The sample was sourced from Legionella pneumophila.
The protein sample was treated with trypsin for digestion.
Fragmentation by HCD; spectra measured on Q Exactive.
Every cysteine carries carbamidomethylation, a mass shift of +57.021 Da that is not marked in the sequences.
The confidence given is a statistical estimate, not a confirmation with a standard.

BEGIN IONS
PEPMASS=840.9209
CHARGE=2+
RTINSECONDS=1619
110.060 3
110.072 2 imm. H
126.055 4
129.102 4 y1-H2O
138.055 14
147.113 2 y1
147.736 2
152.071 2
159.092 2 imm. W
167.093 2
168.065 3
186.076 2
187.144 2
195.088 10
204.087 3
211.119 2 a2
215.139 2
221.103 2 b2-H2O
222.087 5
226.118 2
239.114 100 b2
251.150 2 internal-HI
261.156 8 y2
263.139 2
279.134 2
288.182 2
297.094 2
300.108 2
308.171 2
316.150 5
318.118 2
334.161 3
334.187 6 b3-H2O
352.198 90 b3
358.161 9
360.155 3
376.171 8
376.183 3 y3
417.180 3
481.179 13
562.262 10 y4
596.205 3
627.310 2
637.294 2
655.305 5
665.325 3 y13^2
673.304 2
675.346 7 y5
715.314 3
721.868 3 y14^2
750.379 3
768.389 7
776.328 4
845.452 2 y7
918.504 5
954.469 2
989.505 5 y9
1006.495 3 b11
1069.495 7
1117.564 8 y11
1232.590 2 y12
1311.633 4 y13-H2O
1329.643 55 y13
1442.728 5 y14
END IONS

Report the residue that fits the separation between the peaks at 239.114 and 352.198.
A gap of 113.084 fits leucine or isoleucine (L/I), residue mass 113.084.

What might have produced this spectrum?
{"THIPDGAGSGIIWDNK": "secure"}

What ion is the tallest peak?
You are looking at b2 at m/z 239.114, which corresponds to the first 2 residues (TH), charge 1+.

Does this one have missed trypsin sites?
None were missed.